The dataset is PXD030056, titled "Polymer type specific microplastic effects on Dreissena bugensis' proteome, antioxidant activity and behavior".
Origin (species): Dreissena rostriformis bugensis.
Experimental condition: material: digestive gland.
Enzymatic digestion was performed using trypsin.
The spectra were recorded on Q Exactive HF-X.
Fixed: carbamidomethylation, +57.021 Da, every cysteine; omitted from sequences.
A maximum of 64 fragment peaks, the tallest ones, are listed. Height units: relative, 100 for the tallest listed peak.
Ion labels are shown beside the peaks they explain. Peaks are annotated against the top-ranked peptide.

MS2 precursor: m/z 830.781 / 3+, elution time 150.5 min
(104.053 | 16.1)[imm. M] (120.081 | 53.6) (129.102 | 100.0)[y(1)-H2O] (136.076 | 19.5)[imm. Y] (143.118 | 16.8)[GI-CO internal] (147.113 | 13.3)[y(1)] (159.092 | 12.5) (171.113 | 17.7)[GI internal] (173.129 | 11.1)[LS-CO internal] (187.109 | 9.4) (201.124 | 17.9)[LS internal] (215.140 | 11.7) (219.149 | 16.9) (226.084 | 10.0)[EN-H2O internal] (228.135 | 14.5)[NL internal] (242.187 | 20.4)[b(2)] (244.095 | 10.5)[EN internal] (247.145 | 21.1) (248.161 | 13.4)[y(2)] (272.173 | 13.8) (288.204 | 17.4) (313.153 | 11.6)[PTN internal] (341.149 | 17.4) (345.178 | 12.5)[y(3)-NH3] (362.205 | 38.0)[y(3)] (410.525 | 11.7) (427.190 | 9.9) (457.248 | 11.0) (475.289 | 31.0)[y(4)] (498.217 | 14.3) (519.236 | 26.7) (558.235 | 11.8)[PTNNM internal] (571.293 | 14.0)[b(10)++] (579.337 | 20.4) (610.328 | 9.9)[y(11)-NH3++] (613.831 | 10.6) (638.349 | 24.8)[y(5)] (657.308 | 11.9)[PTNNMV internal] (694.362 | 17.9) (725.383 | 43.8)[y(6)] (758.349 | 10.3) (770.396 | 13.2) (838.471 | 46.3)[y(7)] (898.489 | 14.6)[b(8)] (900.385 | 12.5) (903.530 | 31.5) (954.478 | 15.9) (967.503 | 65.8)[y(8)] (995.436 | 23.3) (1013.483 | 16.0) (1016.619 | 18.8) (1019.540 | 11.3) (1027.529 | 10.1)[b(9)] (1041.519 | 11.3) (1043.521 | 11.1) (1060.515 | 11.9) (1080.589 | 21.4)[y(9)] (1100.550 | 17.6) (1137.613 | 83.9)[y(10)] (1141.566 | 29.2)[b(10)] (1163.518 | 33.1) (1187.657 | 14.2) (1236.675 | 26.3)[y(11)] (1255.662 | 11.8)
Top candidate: LKPTNNMVENLVGIELSYINTK, near certain
Modifications: none; Calculated monoisotopic mass: 2489.3200 Da; Bonds covered: 15 of 21; Neutral mass: 2489.321 Da